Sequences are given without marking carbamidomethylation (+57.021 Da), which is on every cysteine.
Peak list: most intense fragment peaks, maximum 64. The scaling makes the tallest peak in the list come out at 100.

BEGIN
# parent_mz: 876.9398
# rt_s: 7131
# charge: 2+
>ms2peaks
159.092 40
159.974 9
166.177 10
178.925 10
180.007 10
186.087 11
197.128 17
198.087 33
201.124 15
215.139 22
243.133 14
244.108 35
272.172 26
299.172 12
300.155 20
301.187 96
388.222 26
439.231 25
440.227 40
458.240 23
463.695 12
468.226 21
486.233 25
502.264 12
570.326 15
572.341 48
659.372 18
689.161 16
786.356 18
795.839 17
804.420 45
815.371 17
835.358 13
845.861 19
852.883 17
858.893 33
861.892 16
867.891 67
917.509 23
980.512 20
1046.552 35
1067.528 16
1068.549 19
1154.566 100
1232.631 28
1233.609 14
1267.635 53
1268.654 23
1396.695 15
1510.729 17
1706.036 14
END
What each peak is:
572.341  y5
659.372  y6 +S
980.512  y9 +GTY
1067.528  y10 +S
1154.566  y11 +S
1267.635  y12 +I
1510.729  y14 +GW
243.133  b2 +EI
300.155  b3 +G
486.233  b4 +W
804.420  y7-H2O
468.226  b4-H2O
215.139  a2
458.240  a4
159.092  imm W
Suggested sequence: EIGWISSGTYSPTLNK
Confidence: near certain
Modified residues: none
Formula: C79H121N19O26
Bond coverage: 8 of 15
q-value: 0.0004
Organism: Aquifex aeolicus
Order taken from the database: E1-I2, G8-Y10, P12-K16

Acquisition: The sample under study is from Aquifex aeolicus. Sample details: strain: VF5; material: cells; medium: SME mineral medium with H2/CO2 and thiosulfate; time: late exponential phase; extract: soluble fraction. Protein digestion was performed with trypsin. MS/MS on Q Exactive, fragmentation by HCD.